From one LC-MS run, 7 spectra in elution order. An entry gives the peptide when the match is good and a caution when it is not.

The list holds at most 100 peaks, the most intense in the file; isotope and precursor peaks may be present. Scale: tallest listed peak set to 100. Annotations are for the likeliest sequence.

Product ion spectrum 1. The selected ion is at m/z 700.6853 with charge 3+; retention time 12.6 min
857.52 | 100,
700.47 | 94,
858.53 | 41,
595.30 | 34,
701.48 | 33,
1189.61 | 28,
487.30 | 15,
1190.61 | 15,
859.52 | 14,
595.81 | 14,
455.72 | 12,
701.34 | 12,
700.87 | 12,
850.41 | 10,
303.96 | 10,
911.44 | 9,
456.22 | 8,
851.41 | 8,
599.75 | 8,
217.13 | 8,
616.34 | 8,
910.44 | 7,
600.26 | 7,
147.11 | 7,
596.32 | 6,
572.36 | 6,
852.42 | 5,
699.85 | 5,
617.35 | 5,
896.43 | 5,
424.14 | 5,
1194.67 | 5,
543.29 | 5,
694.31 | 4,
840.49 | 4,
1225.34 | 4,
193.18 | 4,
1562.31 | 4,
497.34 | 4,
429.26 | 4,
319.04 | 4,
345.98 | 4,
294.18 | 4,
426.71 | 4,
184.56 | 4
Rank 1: none found
Measured neutral mass: 2099.034 Da

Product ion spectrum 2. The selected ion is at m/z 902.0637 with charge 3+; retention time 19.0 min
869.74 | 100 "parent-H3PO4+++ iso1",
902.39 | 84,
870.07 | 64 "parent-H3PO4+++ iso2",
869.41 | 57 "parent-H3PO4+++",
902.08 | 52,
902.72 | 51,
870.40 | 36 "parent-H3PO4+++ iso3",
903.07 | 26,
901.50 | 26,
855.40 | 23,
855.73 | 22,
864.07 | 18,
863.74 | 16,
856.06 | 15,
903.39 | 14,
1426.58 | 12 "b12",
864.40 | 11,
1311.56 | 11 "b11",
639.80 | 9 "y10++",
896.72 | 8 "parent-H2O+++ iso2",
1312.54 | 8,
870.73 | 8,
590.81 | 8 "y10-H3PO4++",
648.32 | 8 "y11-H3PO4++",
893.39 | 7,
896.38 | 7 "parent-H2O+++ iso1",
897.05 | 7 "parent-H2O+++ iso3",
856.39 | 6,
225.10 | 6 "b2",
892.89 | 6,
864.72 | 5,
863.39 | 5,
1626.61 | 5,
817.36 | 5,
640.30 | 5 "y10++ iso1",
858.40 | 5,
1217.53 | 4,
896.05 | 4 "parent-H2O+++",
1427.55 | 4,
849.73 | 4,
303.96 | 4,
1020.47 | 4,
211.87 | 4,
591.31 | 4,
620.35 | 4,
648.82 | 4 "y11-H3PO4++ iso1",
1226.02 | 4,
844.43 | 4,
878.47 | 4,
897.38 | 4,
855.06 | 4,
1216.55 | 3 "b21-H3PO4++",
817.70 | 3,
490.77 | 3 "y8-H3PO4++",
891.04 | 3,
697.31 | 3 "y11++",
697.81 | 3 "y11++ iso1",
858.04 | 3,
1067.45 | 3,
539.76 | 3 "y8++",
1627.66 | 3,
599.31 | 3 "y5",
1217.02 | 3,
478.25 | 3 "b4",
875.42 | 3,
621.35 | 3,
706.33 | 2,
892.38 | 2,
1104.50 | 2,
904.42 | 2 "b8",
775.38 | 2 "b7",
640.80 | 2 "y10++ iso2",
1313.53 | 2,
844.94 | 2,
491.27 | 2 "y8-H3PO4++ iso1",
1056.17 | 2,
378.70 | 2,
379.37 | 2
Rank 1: SHPRPAEEYEDDAERRS[+79.9663]PTPER
Confidence: 85%
Elemental formula: C108H167N36O44P
Matched intensity: 42%
Backbone bonds with an ion: 8 of 21
Measured neutral mass: 2703.169 Da
Order not shown by the fragments: S1-H2, P3-R4, P5-E7, Y9-D11, A13-E14, R15-S17, P18-R22

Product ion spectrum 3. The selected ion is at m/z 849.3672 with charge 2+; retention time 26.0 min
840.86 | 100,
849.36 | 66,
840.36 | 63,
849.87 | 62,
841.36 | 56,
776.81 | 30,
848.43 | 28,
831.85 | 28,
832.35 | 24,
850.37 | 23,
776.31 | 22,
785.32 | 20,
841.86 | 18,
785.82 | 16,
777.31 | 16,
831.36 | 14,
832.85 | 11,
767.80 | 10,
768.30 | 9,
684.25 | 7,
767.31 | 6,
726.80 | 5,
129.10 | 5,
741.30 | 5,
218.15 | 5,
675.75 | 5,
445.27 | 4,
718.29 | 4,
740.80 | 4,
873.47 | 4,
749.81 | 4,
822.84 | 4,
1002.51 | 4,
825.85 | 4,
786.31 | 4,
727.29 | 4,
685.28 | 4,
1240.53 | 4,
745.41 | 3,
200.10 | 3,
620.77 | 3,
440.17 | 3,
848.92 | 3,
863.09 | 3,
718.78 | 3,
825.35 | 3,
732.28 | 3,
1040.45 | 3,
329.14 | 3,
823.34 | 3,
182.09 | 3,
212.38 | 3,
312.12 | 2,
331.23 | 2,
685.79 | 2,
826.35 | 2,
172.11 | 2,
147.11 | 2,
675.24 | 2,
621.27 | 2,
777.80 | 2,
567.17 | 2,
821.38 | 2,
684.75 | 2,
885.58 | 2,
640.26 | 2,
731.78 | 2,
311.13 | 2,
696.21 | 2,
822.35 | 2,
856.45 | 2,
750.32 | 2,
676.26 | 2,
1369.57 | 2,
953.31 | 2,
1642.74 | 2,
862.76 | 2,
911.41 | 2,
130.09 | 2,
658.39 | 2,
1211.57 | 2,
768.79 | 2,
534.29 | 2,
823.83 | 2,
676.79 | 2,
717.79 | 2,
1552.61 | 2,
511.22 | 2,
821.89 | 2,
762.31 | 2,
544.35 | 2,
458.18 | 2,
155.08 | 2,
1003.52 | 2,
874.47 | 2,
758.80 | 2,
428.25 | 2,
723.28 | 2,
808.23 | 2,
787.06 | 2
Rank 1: no peptide assigned
Measured neutral mass: 1696.720 Da

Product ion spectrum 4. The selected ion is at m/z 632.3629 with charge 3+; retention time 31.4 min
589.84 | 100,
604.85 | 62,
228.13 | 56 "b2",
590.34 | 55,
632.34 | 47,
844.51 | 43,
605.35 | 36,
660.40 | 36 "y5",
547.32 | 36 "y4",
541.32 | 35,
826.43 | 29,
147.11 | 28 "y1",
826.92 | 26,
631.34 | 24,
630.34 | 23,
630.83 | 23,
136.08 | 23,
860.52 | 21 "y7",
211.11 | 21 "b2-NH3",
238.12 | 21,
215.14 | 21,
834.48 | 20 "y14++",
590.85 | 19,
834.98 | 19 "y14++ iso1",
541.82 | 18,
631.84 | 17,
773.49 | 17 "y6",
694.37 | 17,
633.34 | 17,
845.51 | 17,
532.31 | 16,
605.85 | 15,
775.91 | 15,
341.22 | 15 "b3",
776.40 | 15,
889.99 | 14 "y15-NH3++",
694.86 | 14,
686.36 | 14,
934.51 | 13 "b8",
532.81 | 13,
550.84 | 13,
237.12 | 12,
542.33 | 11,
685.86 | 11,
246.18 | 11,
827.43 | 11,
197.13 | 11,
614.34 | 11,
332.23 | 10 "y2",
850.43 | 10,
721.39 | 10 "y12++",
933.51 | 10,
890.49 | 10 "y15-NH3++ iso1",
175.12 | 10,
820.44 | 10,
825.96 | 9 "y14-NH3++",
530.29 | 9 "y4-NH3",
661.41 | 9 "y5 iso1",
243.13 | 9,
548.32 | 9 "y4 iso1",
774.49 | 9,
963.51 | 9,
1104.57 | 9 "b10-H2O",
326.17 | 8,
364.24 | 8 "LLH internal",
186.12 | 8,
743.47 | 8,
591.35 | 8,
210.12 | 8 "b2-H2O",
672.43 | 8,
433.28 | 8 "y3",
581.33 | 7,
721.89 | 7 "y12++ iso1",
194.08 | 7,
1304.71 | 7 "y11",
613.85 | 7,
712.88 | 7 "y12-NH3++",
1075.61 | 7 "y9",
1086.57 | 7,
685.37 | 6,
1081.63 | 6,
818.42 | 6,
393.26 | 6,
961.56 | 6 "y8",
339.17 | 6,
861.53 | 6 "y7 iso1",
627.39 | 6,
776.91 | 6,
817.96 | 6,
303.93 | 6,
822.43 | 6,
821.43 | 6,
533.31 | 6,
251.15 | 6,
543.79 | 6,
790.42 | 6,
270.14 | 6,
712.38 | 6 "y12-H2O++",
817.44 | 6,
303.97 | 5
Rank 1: VQLLHTQNTSLINTK[+57.0215]K
Confidence: 85%
Elemental formula: C82H143N25O26
Matched intensity: 29%
Backbone bonds with an ion: 13 of 15
Measured neutral mass: 1894.067 Da
Order not shown by the fragments: V1-Q2, T6-Q7

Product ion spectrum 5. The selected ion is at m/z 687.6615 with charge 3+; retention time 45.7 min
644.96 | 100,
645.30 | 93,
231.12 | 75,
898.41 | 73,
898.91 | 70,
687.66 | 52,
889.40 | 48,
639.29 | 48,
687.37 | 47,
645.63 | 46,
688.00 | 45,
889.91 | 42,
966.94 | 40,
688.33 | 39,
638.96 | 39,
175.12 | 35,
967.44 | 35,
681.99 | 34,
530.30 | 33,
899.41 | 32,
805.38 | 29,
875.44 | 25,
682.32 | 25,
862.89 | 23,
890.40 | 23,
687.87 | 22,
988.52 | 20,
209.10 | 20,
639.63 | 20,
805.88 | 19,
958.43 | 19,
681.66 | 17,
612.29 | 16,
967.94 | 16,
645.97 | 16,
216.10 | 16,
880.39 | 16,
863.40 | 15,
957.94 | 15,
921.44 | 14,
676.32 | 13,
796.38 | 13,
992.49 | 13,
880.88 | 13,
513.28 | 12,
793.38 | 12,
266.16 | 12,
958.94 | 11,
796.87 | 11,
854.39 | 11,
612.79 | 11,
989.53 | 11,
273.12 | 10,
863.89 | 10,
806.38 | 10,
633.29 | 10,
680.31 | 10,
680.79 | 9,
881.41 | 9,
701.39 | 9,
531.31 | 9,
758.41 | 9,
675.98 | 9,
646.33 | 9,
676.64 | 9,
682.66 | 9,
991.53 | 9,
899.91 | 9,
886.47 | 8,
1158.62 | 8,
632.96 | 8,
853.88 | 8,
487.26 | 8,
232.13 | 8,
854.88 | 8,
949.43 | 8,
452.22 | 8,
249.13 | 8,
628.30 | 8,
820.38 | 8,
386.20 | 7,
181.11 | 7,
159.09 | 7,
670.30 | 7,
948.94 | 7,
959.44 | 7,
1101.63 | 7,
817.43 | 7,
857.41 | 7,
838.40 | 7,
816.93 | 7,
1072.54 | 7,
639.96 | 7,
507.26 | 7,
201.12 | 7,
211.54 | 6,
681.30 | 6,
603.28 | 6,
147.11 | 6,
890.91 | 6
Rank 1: no reliable match
Measured neutral mass: 2059.963 Da

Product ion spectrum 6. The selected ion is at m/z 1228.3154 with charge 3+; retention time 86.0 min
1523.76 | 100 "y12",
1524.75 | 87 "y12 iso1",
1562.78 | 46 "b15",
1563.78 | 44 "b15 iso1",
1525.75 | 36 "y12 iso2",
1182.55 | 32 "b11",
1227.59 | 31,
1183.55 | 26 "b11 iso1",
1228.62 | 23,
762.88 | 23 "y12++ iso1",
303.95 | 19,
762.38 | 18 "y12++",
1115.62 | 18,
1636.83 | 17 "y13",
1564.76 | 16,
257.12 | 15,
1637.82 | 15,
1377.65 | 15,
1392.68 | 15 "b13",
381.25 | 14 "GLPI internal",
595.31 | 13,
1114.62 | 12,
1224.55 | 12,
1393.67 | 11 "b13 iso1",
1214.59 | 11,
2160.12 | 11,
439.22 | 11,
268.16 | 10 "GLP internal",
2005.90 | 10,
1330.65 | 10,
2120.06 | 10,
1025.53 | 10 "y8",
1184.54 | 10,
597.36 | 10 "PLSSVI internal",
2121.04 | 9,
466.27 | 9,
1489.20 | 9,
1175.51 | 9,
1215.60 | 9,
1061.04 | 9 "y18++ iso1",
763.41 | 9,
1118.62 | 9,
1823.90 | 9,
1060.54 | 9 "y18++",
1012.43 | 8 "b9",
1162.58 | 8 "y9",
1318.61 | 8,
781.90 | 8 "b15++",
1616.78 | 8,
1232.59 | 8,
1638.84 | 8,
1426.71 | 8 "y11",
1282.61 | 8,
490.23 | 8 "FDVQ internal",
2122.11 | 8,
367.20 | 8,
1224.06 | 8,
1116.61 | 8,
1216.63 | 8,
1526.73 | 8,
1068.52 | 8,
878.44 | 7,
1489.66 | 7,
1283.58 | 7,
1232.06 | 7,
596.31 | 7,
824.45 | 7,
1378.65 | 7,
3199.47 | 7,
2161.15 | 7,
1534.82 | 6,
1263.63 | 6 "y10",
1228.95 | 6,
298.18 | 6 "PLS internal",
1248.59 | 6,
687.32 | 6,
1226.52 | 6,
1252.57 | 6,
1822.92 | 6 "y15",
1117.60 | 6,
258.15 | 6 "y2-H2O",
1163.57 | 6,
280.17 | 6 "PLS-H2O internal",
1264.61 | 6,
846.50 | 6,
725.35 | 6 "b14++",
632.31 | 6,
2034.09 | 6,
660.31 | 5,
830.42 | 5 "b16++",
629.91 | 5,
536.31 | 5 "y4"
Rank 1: GEEEPFHSVGLPIGLPLSSVIPYTHFDVQFLEK at M+1
Confidence: 90%
Elemental formula: C173H257N39O50
Matched intensity: 51%
Backbone bonds with an ion: 14 of 32
Measured neutral mass: 3681.924 Da (M+1 peak)
Order not shown by the fragments: G1-V9, G10-L11, P12-I13, L17-S18, S19-V20, F26-Q29, F30-K33

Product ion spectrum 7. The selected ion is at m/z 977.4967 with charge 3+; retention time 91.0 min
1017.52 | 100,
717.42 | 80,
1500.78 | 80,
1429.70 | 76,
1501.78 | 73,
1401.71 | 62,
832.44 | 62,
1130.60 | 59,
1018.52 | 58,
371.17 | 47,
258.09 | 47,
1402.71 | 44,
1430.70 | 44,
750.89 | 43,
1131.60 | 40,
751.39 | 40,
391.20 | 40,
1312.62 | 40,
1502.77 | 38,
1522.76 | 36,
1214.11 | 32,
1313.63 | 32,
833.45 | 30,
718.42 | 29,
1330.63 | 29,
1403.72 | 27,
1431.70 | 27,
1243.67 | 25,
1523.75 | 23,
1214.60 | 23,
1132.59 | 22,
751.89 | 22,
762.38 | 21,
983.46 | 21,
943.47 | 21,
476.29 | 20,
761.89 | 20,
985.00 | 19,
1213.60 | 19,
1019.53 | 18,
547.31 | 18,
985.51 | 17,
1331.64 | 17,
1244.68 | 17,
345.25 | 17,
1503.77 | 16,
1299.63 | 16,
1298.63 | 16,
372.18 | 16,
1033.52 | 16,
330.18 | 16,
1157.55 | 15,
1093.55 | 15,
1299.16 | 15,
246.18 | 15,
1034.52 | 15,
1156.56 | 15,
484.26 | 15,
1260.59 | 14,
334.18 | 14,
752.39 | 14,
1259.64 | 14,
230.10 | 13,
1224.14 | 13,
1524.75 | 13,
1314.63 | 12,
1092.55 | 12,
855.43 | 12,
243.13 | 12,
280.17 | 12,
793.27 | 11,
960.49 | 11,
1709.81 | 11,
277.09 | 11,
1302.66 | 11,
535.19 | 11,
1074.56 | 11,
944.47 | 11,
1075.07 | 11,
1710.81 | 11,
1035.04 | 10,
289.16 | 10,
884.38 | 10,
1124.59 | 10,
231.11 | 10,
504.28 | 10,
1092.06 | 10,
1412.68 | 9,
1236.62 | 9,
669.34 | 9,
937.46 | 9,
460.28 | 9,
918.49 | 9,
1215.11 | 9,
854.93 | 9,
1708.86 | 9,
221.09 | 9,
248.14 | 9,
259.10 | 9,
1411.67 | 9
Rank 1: not identified
Measured neutral mass: 2929.468 Da

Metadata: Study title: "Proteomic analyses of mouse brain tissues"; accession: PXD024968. Sample from Mus musculus. The study examines brain proteome changes in a creatine transporter (Slc6a8) knockout mouse model of creatine transporter deficiency and the effect of intranasal dodecyl creatine ester treatment. Label-free proteomics was done on cortex, hippocampus, cerebellum, brain stem and muscle from wild-type, vehicle-treated knockout and treated knockout mice (8 per group). This run set holds vehicle-treated knockout and wild-type mice. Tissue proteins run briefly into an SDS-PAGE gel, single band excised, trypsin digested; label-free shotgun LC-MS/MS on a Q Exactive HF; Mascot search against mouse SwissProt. The protease used was trypsin. Instrument: Q Exactive HF; fragmentation: HCD.